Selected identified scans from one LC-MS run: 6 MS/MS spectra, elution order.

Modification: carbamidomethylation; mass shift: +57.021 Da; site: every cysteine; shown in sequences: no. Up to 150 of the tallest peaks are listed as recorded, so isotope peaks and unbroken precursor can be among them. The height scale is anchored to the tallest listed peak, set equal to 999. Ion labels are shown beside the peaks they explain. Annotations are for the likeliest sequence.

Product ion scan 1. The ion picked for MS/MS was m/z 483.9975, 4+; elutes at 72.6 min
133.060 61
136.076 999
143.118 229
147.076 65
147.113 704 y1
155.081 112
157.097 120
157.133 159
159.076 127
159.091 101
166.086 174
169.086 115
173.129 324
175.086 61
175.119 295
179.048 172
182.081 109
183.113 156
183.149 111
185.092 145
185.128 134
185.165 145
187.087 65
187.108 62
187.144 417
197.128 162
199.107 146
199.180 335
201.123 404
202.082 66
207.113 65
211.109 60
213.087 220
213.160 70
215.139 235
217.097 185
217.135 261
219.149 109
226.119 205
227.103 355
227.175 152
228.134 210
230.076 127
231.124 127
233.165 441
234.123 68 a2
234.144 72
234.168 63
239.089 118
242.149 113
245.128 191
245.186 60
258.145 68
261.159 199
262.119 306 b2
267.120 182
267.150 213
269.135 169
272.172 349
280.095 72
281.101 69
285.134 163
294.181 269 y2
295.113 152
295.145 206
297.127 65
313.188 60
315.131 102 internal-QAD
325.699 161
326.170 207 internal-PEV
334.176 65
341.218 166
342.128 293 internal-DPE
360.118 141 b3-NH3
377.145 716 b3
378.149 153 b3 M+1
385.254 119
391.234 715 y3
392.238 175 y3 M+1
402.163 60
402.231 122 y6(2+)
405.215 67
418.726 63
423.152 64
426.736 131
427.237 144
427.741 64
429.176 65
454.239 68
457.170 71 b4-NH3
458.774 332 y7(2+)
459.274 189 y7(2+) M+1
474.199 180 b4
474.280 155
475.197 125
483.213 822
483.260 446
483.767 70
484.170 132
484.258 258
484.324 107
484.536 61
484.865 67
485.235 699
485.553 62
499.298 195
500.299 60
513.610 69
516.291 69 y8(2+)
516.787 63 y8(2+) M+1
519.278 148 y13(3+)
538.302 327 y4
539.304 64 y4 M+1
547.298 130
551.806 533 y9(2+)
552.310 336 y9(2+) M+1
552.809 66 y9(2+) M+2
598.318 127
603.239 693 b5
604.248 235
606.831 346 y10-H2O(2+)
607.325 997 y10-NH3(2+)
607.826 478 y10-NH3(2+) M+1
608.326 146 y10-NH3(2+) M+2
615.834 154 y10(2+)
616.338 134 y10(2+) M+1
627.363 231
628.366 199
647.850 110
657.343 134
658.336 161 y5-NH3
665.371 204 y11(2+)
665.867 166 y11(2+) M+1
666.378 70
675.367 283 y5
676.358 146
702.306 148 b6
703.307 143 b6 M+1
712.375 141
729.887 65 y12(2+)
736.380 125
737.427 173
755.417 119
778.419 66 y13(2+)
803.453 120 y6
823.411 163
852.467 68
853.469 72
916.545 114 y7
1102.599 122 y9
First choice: FNDPEVQADLKHFPFK selected as M+1
Posterior probability: 99%

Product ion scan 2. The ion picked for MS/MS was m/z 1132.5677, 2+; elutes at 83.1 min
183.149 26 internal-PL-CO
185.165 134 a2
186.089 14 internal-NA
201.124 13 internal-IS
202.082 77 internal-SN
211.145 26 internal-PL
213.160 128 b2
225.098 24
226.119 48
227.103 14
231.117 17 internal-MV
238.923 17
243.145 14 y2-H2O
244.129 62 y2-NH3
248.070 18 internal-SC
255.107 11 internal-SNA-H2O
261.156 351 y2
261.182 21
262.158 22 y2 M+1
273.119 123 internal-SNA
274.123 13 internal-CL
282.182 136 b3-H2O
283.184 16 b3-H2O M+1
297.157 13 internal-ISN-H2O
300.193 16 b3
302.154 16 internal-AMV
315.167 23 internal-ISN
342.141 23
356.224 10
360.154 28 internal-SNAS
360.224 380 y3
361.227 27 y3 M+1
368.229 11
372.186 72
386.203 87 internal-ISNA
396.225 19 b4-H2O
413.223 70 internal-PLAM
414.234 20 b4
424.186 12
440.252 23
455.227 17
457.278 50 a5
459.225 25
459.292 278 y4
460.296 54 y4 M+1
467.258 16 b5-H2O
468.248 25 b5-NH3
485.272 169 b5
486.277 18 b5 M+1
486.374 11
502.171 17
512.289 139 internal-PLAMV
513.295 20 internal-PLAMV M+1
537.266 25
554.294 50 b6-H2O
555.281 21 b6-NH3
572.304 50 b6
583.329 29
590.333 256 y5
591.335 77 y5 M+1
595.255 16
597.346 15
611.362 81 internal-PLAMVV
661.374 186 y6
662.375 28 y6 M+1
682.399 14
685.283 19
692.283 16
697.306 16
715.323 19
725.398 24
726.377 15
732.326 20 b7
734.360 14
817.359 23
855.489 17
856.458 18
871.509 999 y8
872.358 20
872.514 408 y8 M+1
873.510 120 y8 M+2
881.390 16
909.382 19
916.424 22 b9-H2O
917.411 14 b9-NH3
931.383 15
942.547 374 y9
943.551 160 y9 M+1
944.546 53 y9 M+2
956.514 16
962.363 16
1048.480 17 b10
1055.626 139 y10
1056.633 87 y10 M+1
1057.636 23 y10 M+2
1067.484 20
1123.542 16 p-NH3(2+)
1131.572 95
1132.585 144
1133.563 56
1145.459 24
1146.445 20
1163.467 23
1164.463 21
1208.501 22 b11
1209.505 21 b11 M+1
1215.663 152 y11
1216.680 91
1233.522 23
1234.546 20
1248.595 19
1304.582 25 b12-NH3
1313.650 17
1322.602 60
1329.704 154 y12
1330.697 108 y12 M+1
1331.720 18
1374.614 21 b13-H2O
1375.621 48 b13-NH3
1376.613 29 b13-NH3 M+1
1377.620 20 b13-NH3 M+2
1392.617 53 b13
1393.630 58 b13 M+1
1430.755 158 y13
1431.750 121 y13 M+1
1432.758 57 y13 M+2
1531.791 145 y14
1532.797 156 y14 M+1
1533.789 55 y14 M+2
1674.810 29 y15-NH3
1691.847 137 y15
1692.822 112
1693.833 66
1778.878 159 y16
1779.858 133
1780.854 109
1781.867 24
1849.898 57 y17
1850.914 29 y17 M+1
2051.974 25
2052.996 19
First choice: VISNASCTTNCLAPLAMVVNK selected as M+1
Posterior probability: 99%

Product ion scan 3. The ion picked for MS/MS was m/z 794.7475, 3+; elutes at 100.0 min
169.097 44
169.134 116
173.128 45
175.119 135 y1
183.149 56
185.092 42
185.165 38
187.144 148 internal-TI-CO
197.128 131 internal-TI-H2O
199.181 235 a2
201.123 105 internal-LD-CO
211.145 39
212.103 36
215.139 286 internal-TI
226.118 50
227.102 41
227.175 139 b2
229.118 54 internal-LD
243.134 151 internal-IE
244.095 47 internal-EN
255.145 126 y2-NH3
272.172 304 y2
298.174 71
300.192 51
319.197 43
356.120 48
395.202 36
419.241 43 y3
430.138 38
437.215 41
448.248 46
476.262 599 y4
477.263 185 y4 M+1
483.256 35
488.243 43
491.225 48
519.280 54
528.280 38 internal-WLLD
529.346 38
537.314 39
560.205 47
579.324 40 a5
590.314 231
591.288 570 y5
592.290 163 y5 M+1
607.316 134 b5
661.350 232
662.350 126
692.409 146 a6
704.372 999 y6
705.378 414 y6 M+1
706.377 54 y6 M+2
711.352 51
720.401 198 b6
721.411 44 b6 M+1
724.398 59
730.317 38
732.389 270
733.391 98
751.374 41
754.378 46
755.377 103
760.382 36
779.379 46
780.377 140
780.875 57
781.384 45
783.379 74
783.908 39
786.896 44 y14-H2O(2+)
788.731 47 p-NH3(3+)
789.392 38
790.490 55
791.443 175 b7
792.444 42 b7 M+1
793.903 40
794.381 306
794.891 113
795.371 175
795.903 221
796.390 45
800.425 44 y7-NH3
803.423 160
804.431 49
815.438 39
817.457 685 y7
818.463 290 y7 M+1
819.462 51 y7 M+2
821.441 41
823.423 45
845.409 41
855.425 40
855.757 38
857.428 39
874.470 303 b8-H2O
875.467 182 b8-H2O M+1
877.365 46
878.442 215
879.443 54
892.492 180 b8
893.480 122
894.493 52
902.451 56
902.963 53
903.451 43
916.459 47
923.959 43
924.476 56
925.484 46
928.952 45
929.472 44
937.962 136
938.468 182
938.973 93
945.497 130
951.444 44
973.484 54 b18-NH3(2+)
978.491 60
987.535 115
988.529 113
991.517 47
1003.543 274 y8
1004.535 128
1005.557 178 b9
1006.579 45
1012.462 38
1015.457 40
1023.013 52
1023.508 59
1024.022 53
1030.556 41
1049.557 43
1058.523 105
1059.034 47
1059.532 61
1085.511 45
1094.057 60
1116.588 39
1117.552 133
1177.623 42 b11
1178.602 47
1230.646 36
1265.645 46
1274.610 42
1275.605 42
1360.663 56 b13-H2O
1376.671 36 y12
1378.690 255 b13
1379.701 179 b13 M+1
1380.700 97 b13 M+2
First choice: LIENHIATIGDSNWLLDGFPR selected as M+1
Posterior probability: 99%

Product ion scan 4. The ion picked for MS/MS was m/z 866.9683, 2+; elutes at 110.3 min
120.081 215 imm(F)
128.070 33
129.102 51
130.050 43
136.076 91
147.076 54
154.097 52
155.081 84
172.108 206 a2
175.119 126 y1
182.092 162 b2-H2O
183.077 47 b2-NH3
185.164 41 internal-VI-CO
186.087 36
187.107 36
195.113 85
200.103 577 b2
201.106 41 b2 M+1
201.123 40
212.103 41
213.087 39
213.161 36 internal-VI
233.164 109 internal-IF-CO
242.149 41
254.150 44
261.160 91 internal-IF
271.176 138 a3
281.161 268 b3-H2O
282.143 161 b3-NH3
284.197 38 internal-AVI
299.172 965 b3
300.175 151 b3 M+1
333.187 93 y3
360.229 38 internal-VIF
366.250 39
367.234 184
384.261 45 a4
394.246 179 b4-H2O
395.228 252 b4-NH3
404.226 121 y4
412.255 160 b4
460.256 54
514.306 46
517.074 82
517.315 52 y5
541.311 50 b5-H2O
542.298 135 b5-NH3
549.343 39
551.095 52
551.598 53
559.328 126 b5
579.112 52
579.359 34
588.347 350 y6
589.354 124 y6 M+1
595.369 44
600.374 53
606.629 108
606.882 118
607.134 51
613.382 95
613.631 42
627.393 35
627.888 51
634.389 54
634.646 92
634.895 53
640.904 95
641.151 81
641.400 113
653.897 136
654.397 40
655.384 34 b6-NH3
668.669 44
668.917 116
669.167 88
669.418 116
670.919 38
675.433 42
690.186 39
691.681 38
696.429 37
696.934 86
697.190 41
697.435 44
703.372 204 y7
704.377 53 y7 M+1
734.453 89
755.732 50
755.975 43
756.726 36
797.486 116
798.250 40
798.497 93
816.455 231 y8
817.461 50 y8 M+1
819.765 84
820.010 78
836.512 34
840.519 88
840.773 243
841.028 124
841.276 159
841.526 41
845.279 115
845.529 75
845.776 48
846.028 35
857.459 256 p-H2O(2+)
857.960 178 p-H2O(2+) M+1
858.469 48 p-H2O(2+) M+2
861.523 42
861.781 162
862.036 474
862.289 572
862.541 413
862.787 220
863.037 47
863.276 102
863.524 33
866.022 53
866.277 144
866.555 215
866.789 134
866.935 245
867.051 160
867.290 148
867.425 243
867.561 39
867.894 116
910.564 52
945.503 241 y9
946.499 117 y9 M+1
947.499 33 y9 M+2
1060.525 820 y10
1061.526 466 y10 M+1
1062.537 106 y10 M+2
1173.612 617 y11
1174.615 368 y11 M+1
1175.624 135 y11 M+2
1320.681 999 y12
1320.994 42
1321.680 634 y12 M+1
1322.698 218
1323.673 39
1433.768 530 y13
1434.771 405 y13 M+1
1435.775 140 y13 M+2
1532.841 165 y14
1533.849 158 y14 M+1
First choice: QAVIFIDEIDALASAR selected as M+1
Posterior probability: 99%

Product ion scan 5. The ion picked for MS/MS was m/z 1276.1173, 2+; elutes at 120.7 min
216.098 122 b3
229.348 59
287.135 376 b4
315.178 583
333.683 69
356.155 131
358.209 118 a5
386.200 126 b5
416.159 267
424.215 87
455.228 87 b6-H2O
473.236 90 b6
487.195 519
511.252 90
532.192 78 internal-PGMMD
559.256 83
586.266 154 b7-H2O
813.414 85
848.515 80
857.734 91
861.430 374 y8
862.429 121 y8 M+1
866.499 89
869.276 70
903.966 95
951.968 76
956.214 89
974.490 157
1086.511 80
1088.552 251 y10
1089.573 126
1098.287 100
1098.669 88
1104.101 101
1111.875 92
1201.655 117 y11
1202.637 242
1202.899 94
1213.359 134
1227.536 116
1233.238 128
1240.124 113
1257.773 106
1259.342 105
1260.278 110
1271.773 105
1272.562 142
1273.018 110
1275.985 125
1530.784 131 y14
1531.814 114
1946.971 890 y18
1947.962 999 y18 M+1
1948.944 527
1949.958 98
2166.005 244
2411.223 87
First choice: SGAAVSMPGMMDTILNLGLNDESVK selected as M+1
Posterior probability: 90%

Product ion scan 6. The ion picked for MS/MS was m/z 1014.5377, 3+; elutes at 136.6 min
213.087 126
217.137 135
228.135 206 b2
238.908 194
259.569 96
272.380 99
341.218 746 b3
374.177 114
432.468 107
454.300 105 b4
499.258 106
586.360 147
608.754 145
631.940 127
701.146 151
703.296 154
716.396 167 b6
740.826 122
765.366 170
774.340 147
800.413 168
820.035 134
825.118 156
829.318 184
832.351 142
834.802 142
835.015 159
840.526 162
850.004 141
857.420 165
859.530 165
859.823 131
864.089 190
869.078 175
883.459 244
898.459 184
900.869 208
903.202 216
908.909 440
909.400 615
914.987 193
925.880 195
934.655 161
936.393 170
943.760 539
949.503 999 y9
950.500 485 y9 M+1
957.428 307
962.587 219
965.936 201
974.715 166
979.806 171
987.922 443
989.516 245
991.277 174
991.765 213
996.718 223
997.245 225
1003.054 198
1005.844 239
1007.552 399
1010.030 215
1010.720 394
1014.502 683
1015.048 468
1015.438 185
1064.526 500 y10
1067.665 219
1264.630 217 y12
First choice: NILIFDLGGGTFDVSLLTVDPSSGVFEVK selected as M+2
Posterior probability: 90%

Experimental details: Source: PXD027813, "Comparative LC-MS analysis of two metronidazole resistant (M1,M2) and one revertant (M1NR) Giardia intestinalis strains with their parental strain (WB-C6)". Sample origin: Giardia lamblia ATCC 50803. Experimental condition: material: trophozoite cells; medium: TYI-S-33; strain: WB-C6; genotype: parental, metronidazole sensitive. Digestion: trypsin. Mass spectrometer Q Exactive Plus, fragmentation HCD.